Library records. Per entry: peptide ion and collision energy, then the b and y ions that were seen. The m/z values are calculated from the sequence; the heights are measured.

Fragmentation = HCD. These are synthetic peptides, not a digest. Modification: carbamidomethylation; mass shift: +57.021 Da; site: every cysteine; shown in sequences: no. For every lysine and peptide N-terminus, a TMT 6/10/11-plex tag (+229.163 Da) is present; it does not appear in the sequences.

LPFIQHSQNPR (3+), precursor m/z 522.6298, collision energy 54
175.119 [11] (y(1))
272.172 [13] (y(2))
343.254 [100] (b(1))
386.215 [2] (y(3))
440.307 [18] (b(2))
514.273 [4] (y(4))
587.375 [25] (b(3))
601.305 [13] (y(5))
700.460 [3] (b(4))
738.364 [3] (y(6))
866.423 [1] (y(7))

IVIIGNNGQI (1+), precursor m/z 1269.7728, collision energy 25
343.254 [14] (b(1))
442.323 [25] (b(2))
555.407 [64] (b(3))
602.289 [6] (y(6))
668.491 [100] (b(4))
715.373 [16] (y(7))
725.512 [25] (b(5))
828.457 [9] (y(8))
839.555 [20] (b(6))
927.526 [4] (y(9))
953.598 [28] (b(7))
1010.620 [12] (b(8))
1138.678 [40] (b(9))

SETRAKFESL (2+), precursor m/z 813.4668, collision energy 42
132.102 [13] (y(1))
317.202 [95] (b(1))
446.245 [100] (b(2))
547.292 [32] (b(3))
566.348 [25] (b(6)++)
590.848 [59] (y(8)++)
703.394 [49] (b(4))
704.403 [100] (b(8)++)
747.919 [36] (b(9)++)
774.431 [55] (b(5))
852.503 [36] (y(5))
923.540 [45] (y(6))
1180.689 [34] (y(8))

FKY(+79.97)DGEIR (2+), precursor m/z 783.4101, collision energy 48
175.119 [94] (y(1))
288.203 [100] (y(2))
377.239 [23] (b(1))
417.246 [3] (y(3))
474.267 [66] (y(4))
546.780 [3] (b(4)++)
589.294 [3] (y(5))
639.812 [1] (b(6)++)
734.497 [4] (b(2))
1092.553 [3] (b(4))

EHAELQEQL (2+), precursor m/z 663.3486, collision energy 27
132.102 [2] (y(1))
260.160 [25] (y(2))
348.679 [16] (b(4)++)
359.213 [4] (b(1))
389.203 [12] (y(3))
405.221 [20] (b(5)++)
469.251 [62] (b(6)++)
496.272 [10] (b(2))
517.262 [7] (y(4))
533.772 [98] (b(7)++)
567.309 [13] (b(3))
597.801 [100] (b(8)++)
630.346 [4] (y(5))
696.351 [32] (b(4))
809.435 [36] (b(5))
937.494 [32] (b(6))
1066.537 [30] (b(7))